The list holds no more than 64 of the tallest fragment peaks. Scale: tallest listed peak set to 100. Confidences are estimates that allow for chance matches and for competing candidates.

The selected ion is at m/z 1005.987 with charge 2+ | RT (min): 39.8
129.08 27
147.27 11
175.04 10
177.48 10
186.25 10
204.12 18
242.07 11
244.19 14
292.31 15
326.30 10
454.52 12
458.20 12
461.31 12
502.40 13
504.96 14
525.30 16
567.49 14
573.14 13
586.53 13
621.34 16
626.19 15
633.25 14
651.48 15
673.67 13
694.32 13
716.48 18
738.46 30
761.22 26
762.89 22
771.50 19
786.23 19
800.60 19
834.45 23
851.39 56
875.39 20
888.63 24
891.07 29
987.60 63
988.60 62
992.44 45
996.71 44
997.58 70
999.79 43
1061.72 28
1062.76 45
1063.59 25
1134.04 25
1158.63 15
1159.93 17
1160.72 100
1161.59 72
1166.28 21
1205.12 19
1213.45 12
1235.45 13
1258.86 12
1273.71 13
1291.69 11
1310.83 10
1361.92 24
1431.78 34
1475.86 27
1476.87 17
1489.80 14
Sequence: TEYKESLPAPENNDLYK
Chance of being right: 0.99
Mods: none
Calculated mass: 2009.9582 Da
Bonds covered: 7 of 16
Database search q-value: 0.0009
Observed mass: 2009.959 Da
Order taken from the database: T1-E2, Y3-K4, P8-A9, P10-Y16
Assigned peaks: y1-H2O (129.08) | y1 (147.27) | y2-H2O (292.31) | b5-H2O (633.25) | b5 (651.48) | b6 (738.46) | b7-NH3 (834.45) | b7 (851.39) | y15++ (891.07) | y8 (992.44) | precursor-H2O++ (996.71) | y10 (1160.72) | y10 iso1 (1161.59) | y11 (1273.71) | y13 (1489.80)

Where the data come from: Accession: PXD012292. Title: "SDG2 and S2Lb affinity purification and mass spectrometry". The analysed material came from Arabidopsis thaliana. Experimental condition: material: seedlings; time: 10 days old. Digestion protease: trypsin. Data were collected on Orbitrap Fusion. MS2 resolution: low (0.5 m/z tolerance).